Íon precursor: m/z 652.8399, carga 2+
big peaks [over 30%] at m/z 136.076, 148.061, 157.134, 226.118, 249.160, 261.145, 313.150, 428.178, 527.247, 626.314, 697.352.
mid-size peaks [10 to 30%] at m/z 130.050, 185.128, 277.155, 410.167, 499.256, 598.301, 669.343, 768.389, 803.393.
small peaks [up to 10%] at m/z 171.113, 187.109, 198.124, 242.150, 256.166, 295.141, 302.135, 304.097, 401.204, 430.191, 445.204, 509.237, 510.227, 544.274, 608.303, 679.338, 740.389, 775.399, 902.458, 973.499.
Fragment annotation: PQSD internal (428.178) | immonium Y (136.076) | a2+ (249.160) | PQSDV internal (527.247) | y1+ (148.061) | y2+ (261.145) | PQSDVV internal (626.314) | PQS internal (313.150) | b7+ (803.393) | b2+ (277.155) | y1-H2O+ (130.050) | b8+ (902.458) | VAA internal (242.150) | PQS-H2O internal (295.141) | SDV internal (302.135) | SDVV internal (401.204) | a7+ (775.399) | AAI internal (256.166) | b9+ (973.499) | QSDV internal (430.191)
Candidate: YLPQSDVVAAIE (prob. 0.99)
Molecular formula: C59H93N13O20 | Monoisotopic mass: 1303.6660 Da | Precursor error: -0.6 ppm | Explained intensity: 67% | Backbone bonds with an ion: 6 of 11

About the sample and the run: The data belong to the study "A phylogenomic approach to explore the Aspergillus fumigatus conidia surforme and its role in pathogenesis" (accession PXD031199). Sample details: material: conidial surface peptides (trypsin shaving); medium: potato dextrose agar. Enzyme used for proteolysis: trypsin. The instrument was Q Exactive HF.